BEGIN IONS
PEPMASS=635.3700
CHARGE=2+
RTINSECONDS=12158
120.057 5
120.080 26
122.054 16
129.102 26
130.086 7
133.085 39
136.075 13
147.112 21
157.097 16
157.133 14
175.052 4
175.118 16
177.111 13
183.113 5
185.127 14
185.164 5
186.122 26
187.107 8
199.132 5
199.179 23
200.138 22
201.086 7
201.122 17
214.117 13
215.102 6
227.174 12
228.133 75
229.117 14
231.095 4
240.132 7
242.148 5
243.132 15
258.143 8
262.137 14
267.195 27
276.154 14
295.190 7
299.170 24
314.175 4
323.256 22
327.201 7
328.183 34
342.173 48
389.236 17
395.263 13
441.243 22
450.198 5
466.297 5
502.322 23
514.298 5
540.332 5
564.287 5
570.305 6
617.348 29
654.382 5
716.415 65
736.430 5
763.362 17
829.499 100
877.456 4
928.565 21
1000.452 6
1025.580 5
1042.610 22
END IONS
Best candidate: (carb)-ALNVIVDLLEK
Probability correct: 99%
Runners-up: none close
Explained intensity: 64%
Source protein: Secernin-3 (SCRN3, Q0VDG4)
Residues: 126-136
Species: Homo sapiens
Measured neutral mass: 1268.725 Da
Stretches of unproven order: A1-L2
Peaks accounted for:
y1-18 129.102
y1-17 130.086
y1 147.112
NV-28 internal 186.122
VD-28 internal 187.107
LL-28 internal 199.179
a2 200.138
DL-28 internal 201.122
NV internal 214.117
VD internal 215.102
LL internal 227.174
b2 228.133
DL internal 229.117
LE internal 243.132
y2-18 258.143
y2 276.154
LNV internal 327.201
IVD internal 328.183
b3 342.173
y3 389.236
b4 441.243
y4 502.322
y5 617.348
y6 716.415
y7 829.499
y8 928.565
y9-17 1025.580
y9 1042.610

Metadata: Material from Homo sapiens was analysed. Experimental condition: run type: fraction series; strain: HEK293; material: cells; dose: 1 mg peptide; fraction: 01. For digestion, trypsin was used. Fragmentation type: HCD.